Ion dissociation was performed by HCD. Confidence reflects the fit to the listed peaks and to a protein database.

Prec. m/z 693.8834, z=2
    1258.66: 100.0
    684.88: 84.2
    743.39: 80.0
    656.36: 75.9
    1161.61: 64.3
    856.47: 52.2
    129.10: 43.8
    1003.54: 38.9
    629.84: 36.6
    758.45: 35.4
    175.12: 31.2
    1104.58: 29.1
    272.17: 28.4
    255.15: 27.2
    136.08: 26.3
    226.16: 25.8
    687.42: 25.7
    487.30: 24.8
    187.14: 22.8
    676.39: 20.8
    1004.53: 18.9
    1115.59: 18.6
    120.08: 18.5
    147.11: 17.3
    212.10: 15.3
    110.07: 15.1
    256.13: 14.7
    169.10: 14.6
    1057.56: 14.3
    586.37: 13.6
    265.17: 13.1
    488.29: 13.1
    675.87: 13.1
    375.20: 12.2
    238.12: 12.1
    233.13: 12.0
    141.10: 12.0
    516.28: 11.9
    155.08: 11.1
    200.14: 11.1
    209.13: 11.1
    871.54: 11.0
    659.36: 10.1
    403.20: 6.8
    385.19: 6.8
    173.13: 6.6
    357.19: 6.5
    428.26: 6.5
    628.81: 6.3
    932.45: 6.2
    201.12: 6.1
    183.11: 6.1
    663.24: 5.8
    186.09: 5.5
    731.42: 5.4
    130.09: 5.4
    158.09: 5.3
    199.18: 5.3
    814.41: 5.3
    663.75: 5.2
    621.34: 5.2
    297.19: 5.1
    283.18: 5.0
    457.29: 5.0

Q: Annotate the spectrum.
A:
y1+	175.12
y2+	272.17
y4+	428.26
y6+	656.36
y7+	743.39
y8+	856.47
y9+	1003.54
y10+	1104.58
y11+	1161.61
y12+	1258.66
y12++	629.84
b2+	226.16
b3+	283.18
b7+	731.42
b11+	1115.59
y1-NH3+	158.09
y2-NH3+	255.15
b2-NH3+	209.13
b3-H2O+	265.17
precursor-H2O++	684.88
internal-PG	155.08
internal-LS-CO	173.13
internal-LS-H2O	183.11
internal-LS	201.12
internal-PGT-H2O	238.12
internal-PGT	256.13
internal-PGTF	403.20
internal-PGTFL	516.28
F immonium	120.08

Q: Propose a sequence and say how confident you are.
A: KPGTFLSPMGVPR
Posterior probability: 99%
Further peaks fit a co-eluting peptide: LKEHIIGQESAIATVGAAIR [z=3] - y5+ 487.30, y6+ 586.37, y7+ 687.42, y8+ 758.45, y9+ 871.54